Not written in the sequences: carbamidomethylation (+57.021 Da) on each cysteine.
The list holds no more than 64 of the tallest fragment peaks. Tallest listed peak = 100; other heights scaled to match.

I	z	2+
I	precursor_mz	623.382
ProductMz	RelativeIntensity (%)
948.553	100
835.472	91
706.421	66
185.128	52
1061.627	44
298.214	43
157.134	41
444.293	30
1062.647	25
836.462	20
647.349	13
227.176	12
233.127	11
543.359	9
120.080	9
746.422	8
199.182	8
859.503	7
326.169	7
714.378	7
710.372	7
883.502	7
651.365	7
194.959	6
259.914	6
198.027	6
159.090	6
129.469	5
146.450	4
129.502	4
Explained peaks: a2+ at 157.134, b2+ at 185.128, int(IL-CO) at 199.182, int(IL) at 227.176, b3+ at 298.214, y4+ at 444.293, y5+ at 543.359, y6+ at 706.421, y7+ at 835.472, b8+ at 859.503, y8+ at 948.553, y9+ at 1061.627
Ranking:
1) AILLEYVGVLR (0.99)
Share of listed intensity explained: 76%; Protein: Exocyst complex component 2 (LOC113492860, A0A7E5VDK1); Protein positions: 615-625; Precursor neutral mass: 1244.749 Da; Order not shown by the fragments: A1-I2, V9-R11

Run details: The study covers Spodoptera frugiperda and Trichoplusia ni. Conditions of this sample: strain: High Five; material: cells; extract: tryptic peptides, high pH reversed-phase prefractionated; method: MaxQuant Andromeda peak list, HCD FTMS. Protease used: trypsin. Processing: isotope clusters collapsed and converted to charge 1; other peaks left as measured.